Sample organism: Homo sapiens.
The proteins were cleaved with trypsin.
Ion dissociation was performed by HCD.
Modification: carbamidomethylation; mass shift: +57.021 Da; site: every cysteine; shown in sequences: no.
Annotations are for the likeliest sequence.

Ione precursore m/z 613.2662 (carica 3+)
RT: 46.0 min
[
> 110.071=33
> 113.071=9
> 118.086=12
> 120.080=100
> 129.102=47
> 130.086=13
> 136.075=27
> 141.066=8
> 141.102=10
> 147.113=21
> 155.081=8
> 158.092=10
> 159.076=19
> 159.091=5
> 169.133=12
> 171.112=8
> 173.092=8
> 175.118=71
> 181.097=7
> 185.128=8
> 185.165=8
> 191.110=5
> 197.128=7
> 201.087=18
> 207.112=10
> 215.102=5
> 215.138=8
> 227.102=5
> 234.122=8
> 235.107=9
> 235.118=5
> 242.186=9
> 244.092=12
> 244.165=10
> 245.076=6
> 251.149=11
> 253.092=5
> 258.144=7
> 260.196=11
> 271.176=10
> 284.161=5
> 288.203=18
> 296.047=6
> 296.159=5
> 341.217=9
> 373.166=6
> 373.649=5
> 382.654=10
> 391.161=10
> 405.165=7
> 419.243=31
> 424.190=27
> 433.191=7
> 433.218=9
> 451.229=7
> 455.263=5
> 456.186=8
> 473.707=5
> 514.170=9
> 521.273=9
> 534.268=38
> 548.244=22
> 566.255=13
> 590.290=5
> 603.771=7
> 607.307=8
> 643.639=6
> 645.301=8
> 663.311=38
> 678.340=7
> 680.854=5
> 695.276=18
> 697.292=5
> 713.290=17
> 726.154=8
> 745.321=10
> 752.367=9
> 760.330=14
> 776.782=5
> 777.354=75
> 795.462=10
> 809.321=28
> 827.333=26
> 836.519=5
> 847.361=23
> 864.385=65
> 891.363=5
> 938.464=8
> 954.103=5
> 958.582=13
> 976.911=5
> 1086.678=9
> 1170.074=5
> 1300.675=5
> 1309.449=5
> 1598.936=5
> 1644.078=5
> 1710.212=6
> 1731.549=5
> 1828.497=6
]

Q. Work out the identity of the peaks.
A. y1+ +R (175.118); y2+ +I (288.203); y3+ +M (419.243); y4+ +D (534.268); y5+ +E (663.311); y6+ +N (777.354); y7+ +S (864.385); b2+ +EA (201.087); b4+ +IH (451.229); b5+ +D (566.255); b6+ +M[+15.9949] (713.290); b7+ +N (827.333); y1-NH3+ (158.092); y2-NH3+ (271.176); y5-H2O+ (645.301); y6-NH3+ (760.330); y7-NH3+ (847.361); b3-H2O+ (296.159); b4-H2O+ (433.218); b5-H2O+ (548.244); b6-H2O+ (695.276); b7-H2O+ (809.321); b7-H2O++ (405.165); a2+ (173.092); internal AI (185.128); internal FS-CO (207.112); internal FS (235.107); internal NE (244.092); internal ED (245.076); internal IH (251.149); internal HD (253.092); internal HDM[+15.9949]N (514.170); imm(H) (110.071); imm(F) (120.080)

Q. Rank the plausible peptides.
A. EAIHDM[+15.9949]NFSNEDMIR (0.99)

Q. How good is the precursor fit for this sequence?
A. -0.2 ppm, based on a calculated m/z of 613.2663.